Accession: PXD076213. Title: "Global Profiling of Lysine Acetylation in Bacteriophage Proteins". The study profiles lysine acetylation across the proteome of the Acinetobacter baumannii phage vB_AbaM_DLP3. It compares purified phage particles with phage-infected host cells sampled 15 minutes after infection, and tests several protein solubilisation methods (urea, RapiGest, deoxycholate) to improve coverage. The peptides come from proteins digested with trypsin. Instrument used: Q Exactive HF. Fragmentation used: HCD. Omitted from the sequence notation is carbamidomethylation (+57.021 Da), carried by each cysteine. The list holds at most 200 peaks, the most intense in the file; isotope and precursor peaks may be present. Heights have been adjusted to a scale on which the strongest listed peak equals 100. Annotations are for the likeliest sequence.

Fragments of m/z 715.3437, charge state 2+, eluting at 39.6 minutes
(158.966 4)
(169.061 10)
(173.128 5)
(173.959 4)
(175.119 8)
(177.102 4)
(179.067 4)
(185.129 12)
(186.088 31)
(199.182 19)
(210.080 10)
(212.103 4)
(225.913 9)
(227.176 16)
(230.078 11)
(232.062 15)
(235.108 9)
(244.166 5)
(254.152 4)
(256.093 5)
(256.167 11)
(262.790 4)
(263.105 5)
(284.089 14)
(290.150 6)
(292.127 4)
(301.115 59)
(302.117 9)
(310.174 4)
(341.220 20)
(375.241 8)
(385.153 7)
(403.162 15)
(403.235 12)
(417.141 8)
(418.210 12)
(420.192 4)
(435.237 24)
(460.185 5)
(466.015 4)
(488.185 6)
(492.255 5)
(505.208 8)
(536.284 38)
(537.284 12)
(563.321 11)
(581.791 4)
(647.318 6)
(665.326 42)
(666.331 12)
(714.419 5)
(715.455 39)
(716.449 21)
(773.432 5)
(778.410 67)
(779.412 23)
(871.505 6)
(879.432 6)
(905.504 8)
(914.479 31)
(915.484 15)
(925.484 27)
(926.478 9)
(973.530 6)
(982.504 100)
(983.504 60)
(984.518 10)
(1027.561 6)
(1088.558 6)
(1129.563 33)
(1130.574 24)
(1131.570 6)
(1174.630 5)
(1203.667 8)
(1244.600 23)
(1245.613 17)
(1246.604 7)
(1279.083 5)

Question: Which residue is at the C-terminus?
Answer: Arginine [R].

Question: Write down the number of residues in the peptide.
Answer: It contains 12 residues.

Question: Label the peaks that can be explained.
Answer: 175.119 y1, 435.237 y3, 536.284 y4, 665.326 y5, 778.410 y6, 925.484 y7, 982.504 y8, 1129.563 y9, 1244.600 y10, 186.088 b2, 301.115 b3, 505.208 b5, 418.210 y3-17, 647.318 y5-18, 169.061 b2-17, 284.089 b3-17, 488.185 b5-17, 230.078 internal ND, 235.108 internal DF-28, 263.105 internal DF, 302.117 b3 isotope, 537.284 y4 isotope, 666.331 y5 isotope, 779.412 y6 isotope, 983.504 y8 isotope, 1130.574 y9 isotope, 1131.570 y9 2nd isotope, 1245.613 y10 isotope

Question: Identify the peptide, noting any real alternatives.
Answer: ANDFGFLETPYR
Probability correct: 0.99

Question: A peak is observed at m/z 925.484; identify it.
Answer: Ion y7 is the peak at m/z 925.484: the last 7 residues (FLETPYR), charge 1+.